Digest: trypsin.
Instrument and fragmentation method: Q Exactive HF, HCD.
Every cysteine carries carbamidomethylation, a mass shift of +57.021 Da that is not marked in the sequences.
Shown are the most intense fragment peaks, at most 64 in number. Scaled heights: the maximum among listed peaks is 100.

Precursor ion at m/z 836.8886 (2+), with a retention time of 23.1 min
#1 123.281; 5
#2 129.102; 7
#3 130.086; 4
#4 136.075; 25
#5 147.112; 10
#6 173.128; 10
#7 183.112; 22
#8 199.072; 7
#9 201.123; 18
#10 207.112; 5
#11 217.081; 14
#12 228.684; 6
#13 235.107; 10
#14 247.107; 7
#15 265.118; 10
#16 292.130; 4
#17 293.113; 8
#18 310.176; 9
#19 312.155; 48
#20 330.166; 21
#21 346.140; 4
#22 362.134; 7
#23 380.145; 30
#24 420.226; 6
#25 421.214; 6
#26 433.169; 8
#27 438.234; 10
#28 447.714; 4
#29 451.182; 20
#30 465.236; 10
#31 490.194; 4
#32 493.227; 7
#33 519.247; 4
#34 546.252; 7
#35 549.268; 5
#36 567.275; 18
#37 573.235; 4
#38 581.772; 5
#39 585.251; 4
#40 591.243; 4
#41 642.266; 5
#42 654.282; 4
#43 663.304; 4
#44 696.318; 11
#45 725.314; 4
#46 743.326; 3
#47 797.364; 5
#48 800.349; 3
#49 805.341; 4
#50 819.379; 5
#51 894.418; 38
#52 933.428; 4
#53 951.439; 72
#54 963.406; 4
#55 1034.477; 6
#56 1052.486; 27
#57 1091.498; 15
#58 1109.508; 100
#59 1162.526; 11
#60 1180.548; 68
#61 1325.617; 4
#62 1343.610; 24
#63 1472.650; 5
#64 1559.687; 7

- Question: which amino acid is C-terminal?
  Residue: lysine (K).

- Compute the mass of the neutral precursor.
  Computed: 1671.763 Da. Method: (m/z − 1.00728) × 2.

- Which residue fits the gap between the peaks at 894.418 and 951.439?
  They sit 57.021 apart, and that matches glycine (G) (residue mass 57.021).

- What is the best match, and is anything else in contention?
  ISEYAGTGPTEEQYK
Certainty: very strong
Alternative assignments: -

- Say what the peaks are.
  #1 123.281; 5 unassigned
#2 129.102; 7 y1-H2O
#3 130.086; 4 y1-NH3
#4 136.075; 25 immonium Y
#5 147.112; 10 y1
#6 173.128; 10 a2
#7 183.112; 22 b2-H2O
#8 199.072; 7 int SE-H2O
#9 201.123; 18 b2
#10 207.112; 5 int YA-CO
#11 217.081; 14 int SE
#12 228.684; 6 unassigned
#13 235.107; 10 int YA
#14 247.107; 7 unassigned
#15 265.118; 10 int EY-CO
#16 292.130; 4 int QY
#17 293.113; 8 int EY
#18 310.176; 9 y2
#19 312.155; 48 b3-H2O
#20 330.166; 21 b3
#21 346.140; 4 unassigned
#22 362.134; 7 int SEY-H2O
#23 380.145; 30 int SEY
#24 420.226; 6 y3-H2O
#25 421.214; 6 unassigned
#26 433.169; 8 unassigned
#27 438.234; 10 y3
#28 447.714; 4 y7++
#29 451.182; 20 int SEYA
#30 465.236; 10 a4
#31 490.194; 4 unassigned
#32 493.227; 7 b4
#33 519.247; 4 unassigned
#34 546.252; 7 b5-H2O
#35 549.268; 5 y4-H2O
#36 567.275; 18 y4
#37 573.235; 4 unassigned
#38 581.772; 5 y11-H2O++
#39 585.251; 4 int PTEEQ
#40 591.243; 4 unassigned
#41 642.266; 5 unassigned
#42 654.282; 4 unassigned
#43 663.304; 4 y12-H2O++
#44 696.318; 11 y5
#45 725.314; 4 unassigned
#46 743.326; 3 unassigned
#47 797.364; 5 y6
#48 800.349; 3 unassigned
#49 805.341; 4 unassigned
#50 819.379; 5 unassigned
#51 894.418; 38 y7
#52 933.428; 4 y8-H2O
#53 951.439; 72 y8
#54 963.406; 4 unassigned
#55 1034.477; 6 y9-H2O
#56 1052.486; 27 y9
#57 1091.498; 15 y10-H2O
#58 1109.508; 100 y10
#59 1162.526; 11 y11-H2O
#60 1180.548; 68 y11
#61 1325.617; 4 unassigned
#62 1343.610; 24 y12
#63 1472.650; 5 y13
#64 1559.687; 7 y14

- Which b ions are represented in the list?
  b2, b3 and b4.

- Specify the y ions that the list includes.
  y1, y2, y3, y4, y5, y6, y7, y8, y9, y10, y11, y12, y13 and y14.

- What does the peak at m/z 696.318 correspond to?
  m/z 696.318 is identified as y5, representing the last 5 residues (EEQYK), charge 1+.